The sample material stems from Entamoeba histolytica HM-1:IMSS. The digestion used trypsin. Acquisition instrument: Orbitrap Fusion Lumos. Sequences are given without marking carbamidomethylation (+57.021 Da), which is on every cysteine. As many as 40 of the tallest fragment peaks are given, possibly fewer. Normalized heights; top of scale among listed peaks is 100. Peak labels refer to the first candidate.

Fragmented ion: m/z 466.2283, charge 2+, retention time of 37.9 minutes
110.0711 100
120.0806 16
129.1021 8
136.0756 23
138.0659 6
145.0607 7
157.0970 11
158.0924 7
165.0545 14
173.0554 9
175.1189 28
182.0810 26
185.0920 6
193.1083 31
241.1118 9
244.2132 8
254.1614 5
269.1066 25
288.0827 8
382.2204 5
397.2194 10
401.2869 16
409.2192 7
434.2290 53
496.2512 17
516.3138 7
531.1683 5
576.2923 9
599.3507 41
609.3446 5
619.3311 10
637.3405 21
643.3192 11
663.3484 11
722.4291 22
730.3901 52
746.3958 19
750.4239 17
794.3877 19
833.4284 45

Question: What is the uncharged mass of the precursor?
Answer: (m/z − 1.00728) × 2 = 930.442 Da.

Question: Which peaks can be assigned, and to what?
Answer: 110.07 (immonium H), 158.09 (y(1)-NH3), 175.12 (y(1)), 241.11 (a(2)), 269.11 (b(2)), 401.29 (y(3)), 434.23 (prec-CH4SO^2), 516.31 (y(4)), 531.17 (b(4)), 599.35 (y(5)-CH4SO), 663.35 (y(5)), 730.39 (y(6)-CH4SO), 794.39 (y(6))

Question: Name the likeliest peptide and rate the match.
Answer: HMM(ox)DLLR
Match confidence: 0.99

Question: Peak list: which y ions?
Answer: y1, y3, y4, y5 and y6.

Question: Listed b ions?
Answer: b2 and b4.

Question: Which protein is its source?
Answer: 60S ribosomal protein L36, putative (EHI_124330, C4LZH1), residues 50 to 56.

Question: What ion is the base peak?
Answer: m/z 110.0711 is due to immonium H, that is, the immonium ion of histidine.